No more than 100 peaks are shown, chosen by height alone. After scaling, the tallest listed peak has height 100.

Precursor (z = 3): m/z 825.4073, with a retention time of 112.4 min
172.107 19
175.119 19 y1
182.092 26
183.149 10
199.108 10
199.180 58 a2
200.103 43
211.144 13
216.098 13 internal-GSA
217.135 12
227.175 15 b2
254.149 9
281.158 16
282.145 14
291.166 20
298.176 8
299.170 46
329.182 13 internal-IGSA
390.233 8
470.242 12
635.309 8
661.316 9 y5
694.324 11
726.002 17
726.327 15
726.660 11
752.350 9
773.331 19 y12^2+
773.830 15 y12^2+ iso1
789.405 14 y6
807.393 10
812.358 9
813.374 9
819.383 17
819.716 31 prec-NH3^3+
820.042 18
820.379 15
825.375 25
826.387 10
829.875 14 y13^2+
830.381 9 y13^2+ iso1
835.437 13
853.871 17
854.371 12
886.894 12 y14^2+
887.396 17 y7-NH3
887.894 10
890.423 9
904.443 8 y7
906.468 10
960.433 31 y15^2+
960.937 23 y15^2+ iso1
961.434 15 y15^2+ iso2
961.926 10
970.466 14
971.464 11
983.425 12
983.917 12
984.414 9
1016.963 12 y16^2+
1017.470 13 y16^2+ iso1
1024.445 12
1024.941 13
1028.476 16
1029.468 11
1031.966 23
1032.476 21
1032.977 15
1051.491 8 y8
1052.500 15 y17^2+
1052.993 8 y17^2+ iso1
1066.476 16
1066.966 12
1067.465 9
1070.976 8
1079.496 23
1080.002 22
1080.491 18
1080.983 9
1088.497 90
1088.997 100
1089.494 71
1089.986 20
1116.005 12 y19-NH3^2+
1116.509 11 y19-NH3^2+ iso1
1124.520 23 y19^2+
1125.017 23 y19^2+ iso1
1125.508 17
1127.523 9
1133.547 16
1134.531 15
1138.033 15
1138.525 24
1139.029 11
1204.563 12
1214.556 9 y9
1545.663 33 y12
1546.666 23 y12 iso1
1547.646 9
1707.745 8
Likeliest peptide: LIGSALFNIGNC[Carbamidomethyl]YFDKEELDR
ID confidence: 99%
Also possible: -
Modifications: carbamidomethylation on C12
Formula: C110H168N28O35S
Mass error: +2.1 ppm
Intensity explained: 30%
From protein: Response regulator aspartate phosphatase (BATR1942_16300, A0ABM5M287)
Residues: 219-239
Taxon: Bacillus atrophaeus
Precursor neutral mass: 2473.200 Da

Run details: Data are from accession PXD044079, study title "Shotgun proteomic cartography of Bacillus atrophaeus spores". The sample under study is from Bacillus atrophaeus ATCC 9372. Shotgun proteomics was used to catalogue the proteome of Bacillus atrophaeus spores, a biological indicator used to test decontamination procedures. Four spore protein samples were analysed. Recorded for this sample: strain: ATCC 9372; material: spores; extract: SDS-PAGE single band, trypsin digest. Digested with trypsin. Spectra were acquired on Q Exactive HF.